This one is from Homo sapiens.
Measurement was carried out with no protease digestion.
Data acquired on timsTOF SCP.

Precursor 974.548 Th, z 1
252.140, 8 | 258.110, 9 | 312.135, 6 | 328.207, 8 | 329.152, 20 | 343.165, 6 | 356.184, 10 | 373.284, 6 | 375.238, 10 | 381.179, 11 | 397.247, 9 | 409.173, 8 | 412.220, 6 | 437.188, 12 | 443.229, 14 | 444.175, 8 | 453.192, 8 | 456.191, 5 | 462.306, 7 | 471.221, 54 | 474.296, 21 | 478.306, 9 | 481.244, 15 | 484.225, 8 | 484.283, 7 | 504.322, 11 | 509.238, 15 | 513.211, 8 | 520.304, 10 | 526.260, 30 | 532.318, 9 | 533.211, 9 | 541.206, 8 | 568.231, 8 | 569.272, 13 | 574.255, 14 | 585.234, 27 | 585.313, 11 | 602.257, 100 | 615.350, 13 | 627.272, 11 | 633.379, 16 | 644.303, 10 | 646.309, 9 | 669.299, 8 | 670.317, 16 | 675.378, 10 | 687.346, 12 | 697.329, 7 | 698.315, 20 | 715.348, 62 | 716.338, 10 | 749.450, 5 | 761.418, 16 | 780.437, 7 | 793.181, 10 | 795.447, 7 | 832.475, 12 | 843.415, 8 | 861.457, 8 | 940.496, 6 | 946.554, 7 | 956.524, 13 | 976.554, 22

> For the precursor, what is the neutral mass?
Using (m/z − 1.00728) × 1, the mass is 973.541 Da.

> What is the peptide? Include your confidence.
{"AAAEQMLKI": "fairly high"}

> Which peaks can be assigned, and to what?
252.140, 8 unassigned | 258.110, 9 int. EQ | 312.135, 6 unassigned | 328.207, 8 unassigned | 329.152, 20 int. AEQ | 343.165, 6 b4 | 356.184, 10 unassigned | 373.284, 6 y3 | 375.238, 10 unassigned | 381.179, 11 unassigned | 397.247, 9 unassigned | 409.173, 8 unassigned | 412.220, 6 unassigned | 437.188, 12 unassigned | 443.229, 14 a5 | 444.175, 8 unassigned | 453.192, 8 b5-H2O | 456.191, 5 unassigned | 462.306, 7 unassigned | 471.221, 54 b5 | 474.296, 21 unassigned | 478.306, 9 unassigned | 481.244, 15 unassigned | 484.225, 8 unassigned | 484.283, 7 unassigned | 504.322, 11 y4 | 509.238, 15 unassigned | 513.211, 8 unassigned | 520.304, 10 unassigned | 526.260, 30 unassigned | 532.318, 9 unassigned | 533.211, 9 unassigned | 541.206, 8 unassigned | 568.231, 8 unassigned | 569.272, 13 unassigned | 574.255, 14 unassigned | 585.234, 27 b6-NH3 | 585.313, 11 unassigned | 602.257, 100 b6 | 615.350, 13 y5-NH3 | 627.272, 11 unassigned | 633.379, 16 unassigned | 644.303, 10 unassigned | 646.309, 9 unassigned | 669.299, 8 unassigned | 670.317, 16 unassigned | 675.378, 10 unassigned | 687.346, 12 a7 | 697.329, 7 b7-H2O | 698.315, 20 b7-NH3 | 715.348, 62 b7 | 716.338, 10 unassigned | 749.450, 5 unassigned | 761.418, 16 y6 | 780.437, 7 unassigned | 793.181, 10 unassigned | 795.447, 7 unassigned | 832.475, 12 y7 | 843.415, 8 b8 | 861.457, 8 unassigned | 940.496, 6 unassigned | 946.554, 7 unassigned | 956.524, 13 precursor-H2O | 976.554, 22 unassigned